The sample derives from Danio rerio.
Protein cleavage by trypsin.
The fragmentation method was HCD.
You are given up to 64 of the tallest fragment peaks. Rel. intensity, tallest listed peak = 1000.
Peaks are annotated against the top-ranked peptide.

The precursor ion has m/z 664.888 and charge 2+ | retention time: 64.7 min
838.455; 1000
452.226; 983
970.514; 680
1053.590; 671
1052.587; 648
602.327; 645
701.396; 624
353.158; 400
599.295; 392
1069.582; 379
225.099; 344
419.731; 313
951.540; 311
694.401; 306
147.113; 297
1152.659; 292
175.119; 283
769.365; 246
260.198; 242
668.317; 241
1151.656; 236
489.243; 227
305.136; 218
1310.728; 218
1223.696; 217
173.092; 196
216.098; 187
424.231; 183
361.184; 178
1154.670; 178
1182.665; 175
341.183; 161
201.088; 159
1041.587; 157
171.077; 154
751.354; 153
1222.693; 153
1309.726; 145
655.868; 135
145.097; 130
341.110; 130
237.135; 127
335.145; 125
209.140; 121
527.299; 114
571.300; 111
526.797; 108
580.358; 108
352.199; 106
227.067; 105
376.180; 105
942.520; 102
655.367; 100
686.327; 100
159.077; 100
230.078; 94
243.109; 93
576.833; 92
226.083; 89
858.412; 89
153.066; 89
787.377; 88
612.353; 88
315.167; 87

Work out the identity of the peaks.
{"147.113": "y1", "260.198": "y2", "580.358": "b5", "694.401": "b6", "942.520": "a8", "970.514": "b8", "1041.587": "a9", "1069.582": "b9", "1154.670": "y10-H2O", "1182.665": "b10"}

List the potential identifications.
- RNLPVNFEVLK, 0.95

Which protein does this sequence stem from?
Double-stranded RNA-binding protein Staufen homolog 2 (stau2, Q7ZW47), residues 219 to 229.

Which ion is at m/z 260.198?
That peak, m/z 260.198, is y2: the last 2 residues (LK), charge 1+.

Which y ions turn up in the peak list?
y1 and y2.

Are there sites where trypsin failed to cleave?
1, after R1.